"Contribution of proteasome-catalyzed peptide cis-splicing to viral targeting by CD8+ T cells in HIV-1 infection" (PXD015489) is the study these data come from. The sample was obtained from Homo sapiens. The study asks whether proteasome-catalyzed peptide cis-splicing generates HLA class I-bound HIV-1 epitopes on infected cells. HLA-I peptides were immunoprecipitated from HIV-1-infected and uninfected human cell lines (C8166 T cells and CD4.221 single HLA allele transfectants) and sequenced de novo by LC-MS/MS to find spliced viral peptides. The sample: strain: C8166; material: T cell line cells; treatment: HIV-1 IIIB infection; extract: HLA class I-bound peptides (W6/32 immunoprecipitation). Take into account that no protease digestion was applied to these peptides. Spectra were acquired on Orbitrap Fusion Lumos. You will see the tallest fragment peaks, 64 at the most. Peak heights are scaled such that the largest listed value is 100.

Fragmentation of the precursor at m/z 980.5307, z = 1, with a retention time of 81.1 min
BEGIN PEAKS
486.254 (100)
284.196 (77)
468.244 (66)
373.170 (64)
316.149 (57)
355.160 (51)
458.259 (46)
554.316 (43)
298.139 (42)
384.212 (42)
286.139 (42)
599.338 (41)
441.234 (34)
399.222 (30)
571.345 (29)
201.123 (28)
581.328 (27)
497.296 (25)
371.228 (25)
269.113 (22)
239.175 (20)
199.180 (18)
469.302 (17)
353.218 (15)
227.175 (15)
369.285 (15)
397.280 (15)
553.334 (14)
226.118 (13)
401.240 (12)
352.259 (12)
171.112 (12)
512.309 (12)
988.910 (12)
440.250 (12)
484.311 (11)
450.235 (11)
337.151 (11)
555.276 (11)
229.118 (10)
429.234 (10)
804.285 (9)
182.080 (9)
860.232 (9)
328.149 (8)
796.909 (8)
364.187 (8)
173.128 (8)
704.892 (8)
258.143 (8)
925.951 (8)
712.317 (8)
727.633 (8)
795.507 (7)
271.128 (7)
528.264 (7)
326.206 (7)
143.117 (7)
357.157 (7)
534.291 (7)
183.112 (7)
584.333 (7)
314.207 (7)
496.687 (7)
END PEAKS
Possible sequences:
* LSDLGLLSY | 0.50
* LSDLGLISY | 0.50
The sequence fits with Ile and with Leu.
Neutral mass: 979.523 Da
Marked peaks (top candidate): 182.080 y1, 269.113 y2, 201.123 b2, 316.149 b3, 429.234 b4, 486.254 b5, 599.338 b6, 364.187 y3-H2O, 534.291 y5-H2O, 468.244 b5-H2O, 581.328 b6-H2O, 173.128 a2, 401.240 a4, 458.259 a5, 571.345 a6, 284.196 LGL internal, 286.139 DLG internal, 314.207 LLS internal, 371.228 GLLS internal, 373.170 SDLG internal, 397.280 LGLL internal, 399.222 DLGL internal